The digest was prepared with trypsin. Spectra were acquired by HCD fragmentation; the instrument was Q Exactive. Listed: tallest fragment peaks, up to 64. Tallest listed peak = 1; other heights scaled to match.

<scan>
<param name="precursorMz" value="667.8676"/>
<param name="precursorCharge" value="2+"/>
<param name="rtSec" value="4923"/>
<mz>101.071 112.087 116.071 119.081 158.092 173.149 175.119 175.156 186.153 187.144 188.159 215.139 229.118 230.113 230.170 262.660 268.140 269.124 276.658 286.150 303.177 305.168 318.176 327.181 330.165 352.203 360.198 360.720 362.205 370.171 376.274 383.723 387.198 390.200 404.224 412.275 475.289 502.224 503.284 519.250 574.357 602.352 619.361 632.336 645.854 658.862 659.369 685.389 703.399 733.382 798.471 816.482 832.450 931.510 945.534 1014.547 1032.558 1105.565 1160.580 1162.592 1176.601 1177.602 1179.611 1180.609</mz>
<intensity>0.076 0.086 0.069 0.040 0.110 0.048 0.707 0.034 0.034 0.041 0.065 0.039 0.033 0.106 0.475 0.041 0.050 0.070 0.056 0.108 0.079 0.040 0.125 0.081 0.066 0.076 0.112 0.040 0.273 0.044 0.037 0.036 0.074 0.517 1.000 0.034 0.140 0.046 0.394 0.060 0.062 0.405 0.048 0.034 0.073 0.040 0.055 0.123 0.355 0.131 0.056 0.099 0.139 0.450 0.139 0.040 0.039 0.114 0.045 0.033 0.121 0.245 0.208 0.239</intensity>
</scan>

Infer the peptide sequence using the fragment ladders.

Charge 2+ and m/z 667.8676 put the neutral mass of the precursor at 1333.721 Da.

y ions read from the C-terminal end; the starting point is water plus a proton (19.018):
y1 175.119: +156.101 = R
y2 303.177: +128.058 = Q
y3 404.224: +101.047 = T
y4 519.250: +115.026 = D
y5 632.336: +113.086 = L/I
y6 733.382: +101.046 = T
y7 832.450: +99.068 = V
y8 945.534: +113.084 = L/I
End of the y ladder to MH+: 389.19 = C(+57.02) with the terminal +229.16

b ions read from the N-terminal end; the starting point is a proton (1.007):
b1 390.200: +389.193 = C(+57.02) with the terminal +229.16
b2 503.284: +113.084 = L/I
b3 602.352: +99.068 = V
b4 703.399: +101.047 = T
b5 816.482: +113.083 = L/I
b6 931.510: +115.028 = D
b7 1032.558: +101.048 = T
Delta (MH+ - H2O - last b): 284.16 = maybe Q + R; order not shown

The matched sequence, [TMT6plex]-C[Carbamidomethyl]LVTLDTQR, has a theoretical mass of 1333.723 Da. The masses do not tell L from I, so that choice is not read from the ladders.

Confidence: 99%
Assigned peaks: y1 at 175.12; y2 at 303.18; y3 at 404.22; y4 at 519.25; y5 at 632.34; y6 at 733.38; y7 at 832.45; y8 at 945.53; b1 at 390.20; b2 at 503.28; b3 at 602.35; b4 at 703.40; b5 at 816.48; b6 at 931.51; b7 at 1032.56; y1-17 at 158.09; y2-17 at 286.15; y3-17 at 387.20; y4-17 at 502.22; b4-18 at 685.39; b5-18 at 798.47; b7-18 at 1014.55; a1 at 362.21; a2 at 475.29; a3 at 574.36; prec-18(2+) at 658.86; int(TL-28) at 187.14; int(TL) at 215.14; int(LD) at 229.12; int(TQ) at 230.11; int(TLD) at 330.17; imm Q at 101.07; imm R-17 at 112.09; intact tag at 230.17; prec-18(2+) iso1 at 659.37